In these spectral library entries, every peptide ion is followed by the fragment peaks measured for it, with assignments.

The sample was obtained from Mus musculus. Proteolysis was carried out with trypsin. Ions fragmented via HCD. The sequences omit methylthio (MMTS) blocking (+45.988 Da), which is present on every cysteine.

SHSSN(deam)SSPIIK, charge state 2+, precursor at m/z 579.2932
147.113: 28 [y1];
158.964: 24;
167.056: 29;
169.097: 5;
175.119: 4;
178.226: 37;
195.087: 4;
197.103: 21 [a2];
208.071: 15;
225.098: 99 [b2];
225.110: 4;
239.095: 37;
239.150: 4;
241.092: 11;
244.166: 4;
260.197: 19 [y2];
262.140: 4;
285.010: 13;
287.008: 4;
299.061: 22;
301.059: 22;
301.140: 24;
312.130: 19 [b3];
355.070: 66;
357.067: 100;
359.028: 12;
363.188: 5;
369.188: 4;
373.081: 6;
375.080: 16;
381.152: 4 [b4-H2O];
393.157: 10 [b8^2+];
415.039: 4;
417.037: 11;
418.997: 17;
420.994: 14;
432.258: 12;
456.749: 4;
470.335: 12 [y4];
475.002: 22;
493.016: 13;
506.245: 3 [b10^2+];
514.191: 4 [b5];
521.782: 4;
527.633: 4;
535.780: 13 [y10^2+];
547.257: 5;
552.771: 11;
561.242: 4;
561.715: 13;
561.779: 4;
569.712: 4;
570.287: 40 [parent-H2O^2+];
570.715: 20;
644.401: 12 [y6];
670.245: 5 [b7-H2O];
688.255: 10 [b7];
759.427: 13 [y7];
846.457: 28 [y8];
880.382: 4 [b9-H2O];
898.387: 23 [b9];
915.481: 10 [y9-H2O];
933.488: 100 [y9];
1011.471: 5 [b10]
Reliability: 99%

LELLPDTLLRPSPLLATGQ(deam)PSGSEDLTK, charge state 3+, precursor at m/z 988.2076
159.092: 2;
178.223: 6;
199.180: 5 [LL-CO internal];
201.123: 2;
211.144: 2 [LP internal];
215.139: 20 [a2];
227.175: 2 [LL internal];
243.119: 2;
243.134: 100 [b2];
248.161: 6 [y2];
328.224: 2 [a3];
356.218: 70 [b3];
356.243: 2;
361.245: 7 [y3];
441.307: 5 [a4];
458.190: 2 [PSGSE internal];
467.231: 9 [y9^2+];
469.302: 4 [b4];
476.271: 7 [y4];
539.174: 2;
555.205: 4;
573.213: 10 [PSGSED internal];
686.297: 2;
692.347: 2 [y6];
696.402: 5 [PDTLLR internal];
749.369: 2 [y7];
836.397: 5 [y8];
915.435: 4 [y9-H2O];
933.451: 43 [y9];
978.513: 4;
1035.050: 4;
1068.037: 2;
1090.621: 5;
1091.613: 6;
1118.532: 2;
1119.518: 10 [y11];
1141.616: 8 [y22^2+];
1165.694: 3;
1175.714: 2;
1203.567: 2;
1203.706: 10;
1220.570: 11 [y12];
1239.148: 13 [y24-NH3^2+];
1246.744: 2;
1247.165: 2;
1247.654: 47 [y24^2+];
1248.158: 96 [y24^2+ M+1];
1249.015: 2;
1274.744: 9;
1275.745: 10;
1291.598: 6 [y13];
1304.702: 10;
1348.788: 4 [b12];
1361.247: 7;
1375.789: 5;
1376.792: 6;
1404.688: 2 [y14];
1405.687: 2 [y14 M+1];
1433.816: 2;
1458.746: 2;
1533.870: 6;
1560.871: 4;
1561.861: 18;
1799.927: 2
Reliability: 95%